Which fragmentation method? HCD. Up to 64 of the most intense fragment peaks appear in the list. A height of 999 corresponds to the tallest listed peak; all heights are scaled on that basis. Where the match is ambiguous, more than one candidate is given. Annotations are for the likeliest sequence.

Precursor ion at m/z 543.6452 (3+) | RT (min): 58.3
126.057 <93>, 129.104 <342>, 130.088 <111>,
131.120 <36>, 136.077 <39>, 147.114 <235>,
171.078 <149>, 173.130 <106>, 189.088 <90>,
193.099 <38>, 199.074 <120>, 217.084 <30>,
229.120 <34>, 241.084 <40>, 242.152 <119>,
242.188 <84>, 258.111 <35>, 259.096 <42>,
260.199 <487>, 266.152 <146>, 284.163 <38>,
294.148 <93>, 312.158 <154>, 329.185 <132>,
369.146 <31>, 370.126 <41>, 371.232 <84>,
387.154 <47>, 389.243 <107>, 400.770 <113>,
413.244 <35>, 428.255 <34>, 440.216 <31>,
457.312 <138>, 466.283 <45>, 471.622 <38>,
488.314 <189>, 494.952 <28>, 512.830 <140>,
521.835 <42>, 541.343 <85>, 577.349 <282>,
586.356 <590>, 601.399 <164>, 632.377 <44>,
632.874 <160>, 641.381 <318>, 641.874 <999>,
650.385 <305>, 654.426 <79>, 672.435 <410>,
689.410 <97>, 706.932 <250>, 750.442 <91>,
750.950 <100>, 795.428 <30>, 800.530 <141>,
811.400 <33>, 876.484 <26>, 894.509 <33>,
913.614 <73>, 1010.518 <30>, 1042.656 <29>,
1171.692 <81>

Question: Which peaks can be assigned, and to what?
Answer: 189.088: a2 | 199.074: b2-H2O | 217.084: b2 | 312.158: b3-H2O | 371.232: y3-NH3 | 400.770: y6^2 | 440.216: b4-H2O | 457.312: y7^2 | 471.622: y11^3 | 512.830: y8-H2O^2 | 521.835: y8^2 | 577.349: y9-H2O^2 | 586.356: y9^2 | 641.381: y10-H2O^2 | 641.874: y10-NH3^2 | 650.385: y10^2 | 672.435: y5 | 706.932: y11^2 | 750.442: y12^2 | 750.950: y12^2 iso1 | 800.530: y6 | 913.614: y7 | 1042.656: y8 | 1171.692: y9

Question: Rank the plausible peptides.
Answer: ESLQEELKRKKIQ, 90%